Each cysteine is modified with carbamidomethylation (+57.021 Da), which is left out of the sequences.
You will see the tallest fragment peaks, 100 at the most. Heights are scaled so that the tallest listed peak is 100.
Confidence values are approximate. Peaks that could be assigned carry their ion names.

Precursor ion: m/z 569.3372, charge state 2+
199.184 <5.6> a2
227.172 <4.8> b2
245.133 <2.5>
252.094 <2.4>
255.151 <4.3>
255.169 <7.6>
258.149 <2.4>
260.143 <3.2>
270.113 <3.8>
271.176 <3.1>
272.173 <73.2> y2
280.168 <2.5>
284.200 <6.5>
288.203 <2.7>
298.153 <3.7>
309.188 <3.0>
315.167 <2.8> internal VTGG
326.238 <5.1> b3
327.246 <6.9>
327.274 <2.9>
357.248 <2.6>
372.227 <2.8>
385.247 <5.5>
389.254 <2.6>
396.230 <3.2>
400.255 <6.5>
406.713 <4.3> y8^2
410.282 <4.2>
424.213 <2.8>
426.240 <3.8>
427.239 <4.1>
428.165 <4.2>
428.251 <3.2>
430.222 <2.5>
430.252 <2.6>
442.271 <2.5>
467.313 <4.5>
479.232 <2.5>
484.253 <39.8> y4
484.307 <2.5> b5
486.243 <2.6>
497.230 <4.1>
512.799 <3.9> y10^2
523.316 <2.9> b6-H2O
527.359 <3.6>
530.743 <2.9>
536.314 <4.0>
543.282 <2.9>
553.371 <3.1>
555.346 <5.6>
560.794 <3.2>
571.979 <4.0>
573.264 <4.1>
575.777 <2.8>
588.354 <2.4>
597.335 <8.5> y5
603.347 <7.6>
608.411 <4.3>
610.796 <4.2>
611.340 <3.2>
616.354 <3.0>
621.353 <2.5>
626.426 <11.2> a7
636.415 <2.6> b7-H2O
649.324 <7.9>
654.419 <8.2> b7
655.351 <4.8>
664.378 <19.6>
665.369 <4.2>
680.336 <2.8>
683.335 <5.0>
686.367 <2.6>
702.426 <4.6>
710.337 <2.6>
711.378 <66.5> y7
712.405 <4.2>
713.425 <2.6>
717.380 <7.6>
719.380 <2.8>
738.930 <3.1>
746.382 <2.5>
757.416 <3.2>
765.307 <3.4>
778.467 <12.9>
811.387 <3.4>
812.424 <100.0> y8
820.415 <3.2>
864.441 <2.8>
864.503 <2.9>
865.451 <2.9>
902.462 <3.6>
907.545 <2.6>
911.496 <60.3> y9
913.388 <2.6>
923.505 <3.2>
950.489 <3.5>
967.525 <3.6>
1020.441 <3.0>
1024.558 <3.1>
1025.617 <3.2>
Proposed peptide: LLVTGGLPDPR
How sure: confident
Formula: C51H88N14O15; Calculated mass: 1136.6554 Da; Share of listed intensity explained: 55%; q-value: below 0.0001; Source protein: Bifunctional purine biosynthesis protein PurH (purH, Q57B71); Protein positions: 365-375; Measured neutral mass: 1136.660 Da; Order not fixed by the main ion series: P8-D9, P10-R11

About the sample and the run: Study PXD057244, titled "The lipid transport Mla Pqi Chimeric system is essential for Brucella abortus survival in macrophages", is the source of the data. In terms of species, the sample is from Brucella abortus. Recorded for this sample: material: cell lysate; extract: Strep-tag affinity pull-down of MpcA (MagStrep XT beads). Cleaved with trypsin. What were the spectra measured on? timsTOF Pro.